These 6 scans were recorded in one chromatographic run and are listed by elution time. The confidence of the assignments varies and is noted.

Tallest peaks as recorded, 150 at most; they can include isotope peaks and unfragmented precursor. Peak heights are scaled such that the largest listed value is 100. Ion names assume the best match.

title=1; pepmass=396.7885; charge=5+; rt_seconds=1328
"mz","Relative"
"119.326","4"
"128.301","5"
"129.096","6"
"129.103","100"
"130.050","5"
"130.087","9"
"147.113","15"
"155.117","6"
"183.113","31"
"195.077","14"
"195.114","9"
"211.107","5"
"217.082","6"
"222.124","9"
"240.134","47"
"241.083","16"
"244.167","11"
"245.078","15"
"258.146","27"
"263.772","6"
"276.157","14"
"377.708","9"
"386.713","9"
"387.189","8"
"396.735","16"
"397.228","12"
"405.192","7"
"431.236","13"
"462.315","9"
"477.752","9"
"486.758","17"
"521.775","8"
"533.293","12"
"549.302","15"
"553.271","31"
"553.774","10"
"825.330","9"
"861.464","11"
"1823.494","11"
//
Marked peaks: 129.103 [y1-H2O], 130.087 [y1-NH3], 147.113 [y1], 241.083 [b2-H2O], 258.146 [y2-H2O], 276.157 [y2], 386.713 [y6-H2O^2+], 387.189 [y3-H2O], 405.192 [y3], 431.236 [y7^2+], 486.758 [y8-H2O^2+], 533.293 [y4], 553.271 [y9^2+], 553.774 [y9^2+ iso1], 861.464 [y7]
Plausible peptides:
  EEEKMEVDEAEKKEEK (90%)
Mods: none
Bonds covered: 6 of 15

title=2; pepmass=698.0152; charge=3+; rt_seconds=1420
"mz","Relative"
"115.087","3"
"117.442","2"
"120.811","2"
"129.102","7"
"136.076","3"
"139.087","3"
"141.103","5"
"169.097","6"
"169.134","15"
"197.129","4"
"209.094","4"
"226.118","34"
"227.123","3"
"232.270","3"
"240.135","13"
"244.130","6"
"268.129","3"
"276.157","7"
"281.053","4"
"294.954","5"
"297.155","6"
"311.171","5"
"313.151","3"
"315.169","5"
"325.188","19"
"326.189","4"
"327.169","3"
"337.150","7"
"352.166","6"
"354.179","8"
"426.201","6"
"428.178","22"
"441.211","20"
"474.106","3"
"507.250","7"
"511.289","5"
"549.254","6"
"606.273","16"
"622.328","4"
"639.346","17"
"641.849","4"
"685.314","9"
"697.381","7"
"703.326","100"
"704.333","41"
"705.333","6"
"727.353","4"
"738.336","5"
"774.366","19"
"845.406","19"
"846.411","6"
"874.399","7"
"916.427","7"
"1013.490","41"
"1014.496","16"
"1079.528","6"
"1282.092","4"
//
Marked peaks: 129.102 [y1-H2O], 141.103 [internal AP-CO], 169.097 [internal AP], 169.134 [internal PV-CO], 197.129 [internal PV], 226.118 [b2-H2O], 227.123 [b2-H2O iso1], 240.135 [internal PAA], 244.130 [b2], 276.157 [y2], 297.155 [b3-H2O], 311.171 [b6-H2O^2+], 313.151 [internal QSP], 315.169 [b3], 325.188 [internal PVQ], 326.189 [internal PVQ iso1], 327.169 [internal SPAA], 352.166 [y7^2+], 354.179 [internal QPQ], 428.178 [internal PGGTD], 441.211 [internal PQQS], 507.250 [y11^2+], 511.289 [b5], 549.254 [y5], 606.273 [y6], 622.328 [b6-NH3], 639.346 [b6], 685.314 [y7-H2O], 703.326 [y7], 704.333 [y7 iso1], 705.333 [y7 iso2], 727.353 [y15^2+], 774.366 [y8], 845.406 [y9], 846.411 [y9 iso1], 916.427 [y10], 1013.490 [y11], 1014.496 [y11 iso1]
Plausible peptides:
  DKAPVQPQQSPAAAPGGTDEK (99%)
Mods: none
Bonds covered: 12 of 20

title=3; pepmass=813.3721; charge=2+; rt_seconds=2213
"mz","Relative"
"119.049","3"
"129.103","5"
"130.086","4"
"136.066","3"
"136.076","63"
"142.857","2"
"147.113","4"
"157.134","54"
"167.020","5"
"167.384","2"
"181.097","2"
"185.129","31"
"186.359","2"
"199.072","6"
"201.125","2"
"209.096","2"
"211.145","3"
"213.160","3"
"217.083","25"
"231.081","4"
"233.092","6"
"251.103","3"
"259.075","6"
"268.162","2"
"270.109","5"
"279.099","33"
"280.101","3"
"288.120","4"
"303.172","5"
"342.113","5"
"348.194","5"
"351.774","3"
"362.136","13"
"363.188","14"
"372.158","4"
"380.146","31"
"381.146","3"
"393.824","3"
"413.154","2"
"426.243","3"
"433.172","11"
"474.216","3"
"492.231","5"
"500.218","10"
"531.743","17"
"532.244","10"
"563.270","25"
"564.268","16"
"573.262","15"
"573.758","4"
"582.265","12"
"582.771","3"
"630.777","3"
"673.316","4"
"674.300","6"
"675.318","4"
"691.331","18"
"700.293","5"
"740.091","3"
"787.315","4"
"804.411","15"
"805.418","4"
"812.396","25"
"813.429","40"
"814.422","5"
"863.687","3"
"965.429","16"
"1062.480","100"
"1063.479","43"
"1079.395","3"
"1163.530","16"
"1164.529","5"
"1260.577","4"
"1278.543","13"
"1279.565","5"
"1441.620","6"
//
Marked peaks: 129.103 [y1-H2O], 130.086 [y1-NH3], 136.076 [immonium Y], 147.113 [y1], 157.134 [a2], 185.129 [b2], 199.072 [internal DT-H2O], 217.083 [internal DT], 251.103 [internal YD-CO], 270.109 [internal AES-H2O], 279.099 [internal YD], 280.101 [internal YD iso1], 288.120 [internal AES], 348.194 [b3], 362.136 [internal YDT-H2O], 363.188 [y3], 380.146 [internal YDT], 381.146 [internal YDT iso1], 492.231 [y4], 500.218 [internal PC[+57.0215]IQ[+0.9840]], 531.743 [y9^2+], 532.244 [y9^2+ iso1], 563.270 [y5], 564.268 [y5 iso1], 573.262 [y10-H2O^2+], 573.758 [y10-H2O^2+ iso1], 582.265 [y10^2+], 582.771 [y10^2+ iso1], 630.777 [y11-H2O^2+], 674.300 [y6-H2O], 965.429 [y8], 1062.480 [y9], 1063.479 [y9 iso1], 1163.530 [y10], 1164.529 [y10 iso1], 1441.620 [y12]
Plausible peptides:
  AIYDTPC[+57.0215]IQ[+0.9840]AESEK (99%)
Mods: carbamidomethylation on C7 and deamidation on Q9
Bonds covered: 9 of 13

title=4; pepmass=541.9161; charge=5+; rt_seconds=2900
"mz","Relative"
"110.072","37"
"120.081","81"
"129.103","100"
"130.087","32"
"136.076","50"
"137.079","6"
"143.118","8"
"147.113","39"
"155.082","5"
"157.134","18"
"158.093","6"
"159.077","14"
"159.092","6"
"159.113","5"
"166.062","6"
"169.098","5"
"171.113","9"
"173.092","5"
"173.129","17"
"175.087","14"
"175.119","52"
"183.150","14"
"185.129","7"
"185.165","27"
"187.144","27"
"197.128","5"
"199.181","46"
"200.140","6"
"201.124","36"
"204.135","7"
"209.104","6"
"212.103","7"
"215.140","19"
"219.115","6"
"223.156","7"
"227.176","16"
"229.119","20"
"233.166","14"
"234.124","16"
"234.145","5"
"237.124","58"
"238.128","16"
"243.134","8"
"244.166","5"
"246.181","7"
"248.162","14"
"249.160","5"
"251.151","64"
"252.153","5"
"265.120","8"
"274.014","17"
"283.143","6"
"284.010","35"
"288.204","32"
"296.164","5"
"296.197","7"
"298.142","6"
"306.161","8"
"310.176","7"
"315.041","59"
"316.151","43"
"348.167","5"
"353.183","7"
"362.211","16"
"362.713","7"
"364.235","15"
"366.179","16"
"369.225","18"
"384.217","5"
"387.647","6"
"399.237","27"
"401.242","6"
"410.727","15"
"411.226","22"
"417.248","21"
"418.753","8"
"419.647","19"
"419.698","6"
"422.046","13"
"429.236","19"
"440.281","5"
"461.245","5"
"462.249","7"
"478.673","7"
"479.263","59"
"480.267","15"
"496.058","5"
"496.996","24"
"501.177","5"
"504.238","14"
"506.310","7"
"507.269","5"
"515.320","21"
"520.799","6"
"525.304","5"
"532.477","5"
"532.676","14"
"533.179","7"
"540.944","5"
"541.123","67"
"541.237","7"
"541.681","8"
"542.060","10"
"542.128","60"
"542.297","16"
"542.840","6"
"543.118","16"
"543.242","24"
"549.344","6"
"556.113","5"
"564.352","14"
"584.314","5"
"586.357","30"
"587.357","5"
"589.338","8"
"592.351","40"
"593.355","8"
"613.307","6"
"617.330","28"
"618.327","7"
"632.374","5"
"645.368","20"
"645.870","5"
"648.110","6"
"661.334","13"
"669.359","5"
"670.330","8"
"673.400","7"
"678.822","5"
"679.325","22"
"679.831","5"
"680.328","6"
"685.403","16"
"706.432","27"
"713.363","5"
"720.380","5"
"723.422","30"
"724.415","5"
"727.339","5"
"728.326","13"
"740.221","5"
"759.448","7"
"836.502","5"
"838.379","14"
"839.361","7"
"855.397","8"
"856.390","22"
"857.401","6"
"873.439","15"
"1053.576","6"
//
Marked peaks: 110.072 [immonium H], 129.103 [y1-H2O], 130.087 [y1-NH3], 147.113 [y1], 223.156 [a2], 248.162 [y2], 249.160 [y5-H2O^2+], 251.151 [b2], 252.153 [b2 iso1], 362.211 [y7^2+], 362.713 [y7^2+ iso1], 364.235 [b3], 366.179 [internal HID], 418.753 [y8^2+], 479.263 [b4], 480.267 [b4 iso1], 515.320 [y5], 549.344 [y15^3+], 564.352 [a5], 586.357 [y6], 587.357 [y6 iso1], 592.351 [b5], 593.355 [b5 iso1], 723.422 [y7], 836.502 [y8]
Plausible peptides:
  IHIDLPNEQARLDILKIHAGPITK (90%)
Mods: none
Bonds covered: 11 of 23

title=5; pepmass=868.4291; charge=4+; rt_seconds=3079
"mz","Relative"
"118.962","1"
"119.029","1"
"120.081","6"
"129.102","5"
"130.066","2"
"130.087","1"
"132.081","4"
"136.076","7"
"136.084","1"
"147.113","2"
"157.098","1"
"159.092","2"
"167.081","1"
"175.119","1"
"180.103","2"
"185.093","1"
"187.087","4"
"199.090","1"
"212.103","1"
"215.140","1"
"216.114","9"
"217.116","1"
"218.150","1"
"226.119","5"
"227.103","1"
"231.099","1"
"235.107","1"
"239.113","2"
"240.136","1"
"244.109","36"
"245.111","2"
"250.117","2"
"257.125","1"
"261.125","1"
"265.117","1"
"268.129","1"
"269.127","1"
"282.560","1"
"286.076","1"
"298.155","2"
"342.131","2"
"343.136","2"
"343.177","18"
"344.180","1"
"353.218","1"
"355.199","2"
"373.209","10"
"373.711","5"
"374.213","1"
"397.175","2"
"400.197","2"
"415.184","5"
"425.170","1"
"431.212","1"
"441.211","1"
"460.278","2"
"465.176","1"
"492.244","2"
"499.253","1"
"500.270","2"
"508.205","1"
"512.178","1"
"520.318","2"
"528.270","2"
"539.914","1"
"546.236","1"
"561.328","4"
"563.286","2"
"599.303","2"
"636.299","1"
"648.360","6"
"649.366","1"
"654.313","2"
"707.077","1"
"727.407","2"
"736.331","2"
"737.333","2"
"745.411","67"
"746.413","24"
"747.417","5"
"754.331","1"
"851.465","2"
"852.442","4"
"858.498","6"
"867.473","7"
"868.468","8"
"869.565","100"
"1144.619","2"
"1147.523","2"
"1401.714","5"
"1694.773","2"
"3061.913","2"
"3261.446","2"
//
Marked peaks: 120.081 [immonium F], 129.102 [y1-H2O], 130.087 [y1-NH3], 136.076 [immonium Y], 147.113 [y1], 157.098 [internal PS-CO], 159.092 [immonium W], 167.081 [internal PS-H2O], 185.093 [internal PS], 212.103 [internal PN], 215.140 [internal TI], 216.114 [a2], 217.116 [a2 iso1], 218.150 [y2], 227.103 [internal PE], 231.099 [internal TE], 235.107 [internal SF], 244.109 [b2], 245.111 [b2 iso1], 257.125 [internal QQ], 269.127 [internal GPN], 342.131 [internal PED], 343.177 [b3], 344.180 [internal TEL], 355.199 [internal KPE], 373.209 [y7^2+], 373.711 [y7^2+ iso1], 374.213 [y7^2+ iso2], 415.184 [internal PSTE], 431.212 [internal DTTI], 460.278 [y4], 528.270 [internal PSTEL], 561.328 [y5], 599.303 [internal PSTELA], 648.360 [y6], 649.366 [y6 iso1], 727.407 [y7-H2O], 745.411 [y7], 746.413 [y7 iso1], 747.417 [y7 iso2], 858.498 [y8], 1147.523 [b10-NH3], 1401.714 [y13]
Plausible peptides:
  GWVLGPNNYYSFASQQQKPEDTTIPSTELAK with an M+1 precursor (80%)
  another sequence or form (20%)

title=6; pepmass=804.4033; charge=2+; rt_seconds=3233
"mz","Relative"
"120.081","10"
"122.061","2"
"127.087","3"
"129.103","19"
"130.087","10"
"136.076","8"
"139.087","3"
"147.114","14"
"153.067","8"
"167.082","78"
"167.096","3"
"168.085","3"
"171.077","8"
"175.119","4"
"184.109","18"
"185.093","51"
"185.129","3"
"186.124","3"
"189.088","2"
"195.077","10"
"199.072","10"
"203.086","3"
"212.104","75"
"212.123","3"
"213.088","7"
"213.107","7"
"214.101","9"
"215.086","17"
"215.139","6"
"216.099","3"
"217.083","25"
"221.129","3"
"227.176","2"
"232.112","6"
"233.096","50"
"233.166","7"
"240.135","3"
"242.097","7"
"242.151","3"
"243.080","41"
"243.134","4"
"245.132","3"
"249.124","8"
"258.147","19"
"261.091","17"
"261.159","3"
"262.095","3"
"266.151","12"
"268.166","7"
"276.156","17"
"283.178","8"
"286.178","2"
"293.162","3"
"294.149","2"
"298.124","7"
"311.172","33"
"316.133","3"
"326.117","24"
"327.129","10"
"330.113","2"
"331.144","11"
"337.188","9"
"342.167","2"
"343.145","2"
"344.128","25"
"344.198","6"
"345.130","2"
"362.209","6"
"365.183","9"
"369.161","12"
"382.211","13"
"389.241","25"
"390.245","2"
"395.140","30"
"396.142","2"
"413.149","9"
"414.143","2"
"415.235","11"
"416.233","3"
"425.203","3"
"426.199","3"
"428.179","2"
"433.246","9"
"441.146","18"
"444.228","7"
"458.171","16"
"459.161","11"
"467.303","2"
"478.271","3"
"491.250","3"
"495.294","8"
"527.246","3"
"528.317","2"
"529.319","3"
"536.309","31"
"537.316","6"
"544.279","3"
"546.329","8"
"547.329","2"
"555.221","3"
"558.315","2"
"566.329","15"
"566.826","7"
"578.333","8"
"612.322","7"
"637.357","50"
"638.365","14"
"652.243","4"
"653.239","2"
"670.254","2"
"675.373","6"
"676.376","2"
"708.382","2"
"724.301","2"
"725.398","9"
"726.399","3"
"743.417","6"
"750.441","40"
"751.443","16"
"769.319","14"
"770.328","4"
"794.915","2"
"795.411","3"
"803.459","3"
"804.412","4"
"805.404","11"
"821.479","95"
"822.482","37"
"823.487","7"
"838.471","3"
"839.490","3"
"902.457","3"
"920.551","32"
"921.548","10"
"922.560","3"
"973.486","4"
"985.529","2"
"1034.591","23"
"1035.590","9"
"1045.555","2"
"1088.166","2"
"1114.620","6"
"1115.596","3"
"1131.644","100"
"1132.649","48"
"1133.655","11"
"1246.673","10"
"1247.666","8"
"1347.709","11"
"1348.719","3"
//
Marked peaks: 120.081 [immonium F], 129.103 [y1-H2O], 130.087 [y1-NH3], 147.114 [y1], 184.109 [internal PN-CO], 185.093 [internal DP-CO], 185.129 [internal AL], 189.088 [internal TD-CO], 199.072 [internal TD-H2O], 212.104 [internal PN], 213.088 [internal DP], 213.107 [internal PN iso1], 215.139 [internal LT], 217.083 [internal TD], 221.129 [internal TF-CO], 233.096 [a2], 233.166 [internal FL-CO], 243.080 [b2-H2O], 243.134 [internal LE], 249.124 [internal TF], 258.147 [y2-H2O], 261.091 [b2], 261.159 [internal FL], 262.095 [b2 iso1], 268.166 [internal ALT-H2O], 276.156 [y2], 286.178 [internal ALT], 311.172 [internal PNV], 327.129 [internal DPN], 344.128 [b3-H2O], 344.198 [internal LTF-H2O], 345.130 [b3-H2O iso1], 362.209 [internal LTF], 382.211 [internal PNVA], 389.241 [y3], 390.245 [y3 iso1], 426.199 [internal DPNV], 428.179 [internal TDPN], 433.246 [internal ALTF], 459.161 [b4-H2O], 491.250 [internal TFLE], 495.294 [internal PNVAL], 536.309 [y4], 537.316 [y4 iso1], 566.329 [y10^2+], 566.826 [y10^2+ iso1], 637.357 [y5], 638.365 [y5 iso1], 670.254 [b6-H2O], 750.441 [y6], 751.443 [y6 iso1], 769.319 [b7-H2O], 770.328 [b7-H2O iso1], 821.479 [y7], 822.482 [y7 iso1], 823.487 [y7 iso2], 920.551 [y8], 921.548 [y8 iso1], 1034.591 [y9], 1035.590 [y9 iso1], 1114.620 [y10-NH3], 1131.644 [y10], 1132.649 [y10 iso1], 1133.655 [y10 iso2], 1246.673 [y11], 1247.666 [y11 iso1], 1347.709 [y12], 1348.719 [y12 iso1]
Plausible peptides:
  Q[+0.9840]MTDPNVALTFLEK (99%)
Mods: deamidation on Q1
Bonds covered: 12 of 13

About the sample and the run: Organism: Homo sapiens. The sample was digested using trypsin. Precursor fragmentation: HCD.